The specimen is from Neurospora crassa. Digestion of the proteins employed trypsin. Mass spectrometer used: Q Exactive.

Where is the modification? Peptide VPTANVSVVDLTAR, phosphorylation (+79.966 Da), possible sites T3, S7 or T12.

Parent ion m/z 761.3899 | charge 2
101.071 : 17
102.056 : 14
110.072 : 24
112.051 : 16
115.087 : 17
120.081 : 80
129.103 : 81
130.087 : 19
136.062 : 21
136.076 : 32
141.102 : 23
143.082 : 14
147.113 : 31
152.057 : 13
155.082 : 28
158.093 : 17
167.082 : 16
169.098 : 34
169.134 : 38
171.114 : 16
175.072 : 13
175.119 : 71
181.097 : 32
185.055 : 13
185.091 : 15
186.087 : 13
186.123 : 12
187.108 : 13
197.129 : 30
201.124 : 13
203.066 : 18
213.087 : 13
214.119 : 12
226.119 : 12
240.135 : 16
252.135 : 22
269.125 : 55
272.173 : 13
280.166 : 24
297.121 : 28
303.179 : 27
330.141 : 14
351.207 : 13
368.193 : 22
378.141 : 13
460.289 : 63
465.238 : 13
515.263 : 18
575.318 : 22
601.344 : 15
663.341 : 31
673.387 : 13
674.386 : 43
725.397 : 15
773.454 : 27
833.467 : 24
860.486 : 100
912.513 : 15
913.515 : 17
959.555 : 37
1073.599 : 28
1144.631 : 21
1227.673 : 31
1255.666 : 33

The evidence from y_8 at 860.486, y_9 at 959.555 and y_10 at 1073.599 fits T3 and not S7. Looking at y_4 at 460.289, y_6 at 674.386 and y_8 at 860.486, the match is with T3, not with T12. The residue carrying it is T3: VPT(ph)ANVSVVDLTAR.

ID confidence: 99%
Assigned peaks: {"y_1-17": 158.093, "a_2": 169.134, "y_1": 175.119, "b_2": 197.129, "b_3-98": 280.166, "b_4-98": 351.207, "b_3": 378.141, "y_4": 460.289, "y_5": 575.318, "y_6": 674.386, "y_7": 773.454, "y_8": 860.486, "y_9": 959.555, "y_10": 1073.599, "y_11": 1144.631, "y_12-98": 1227.673}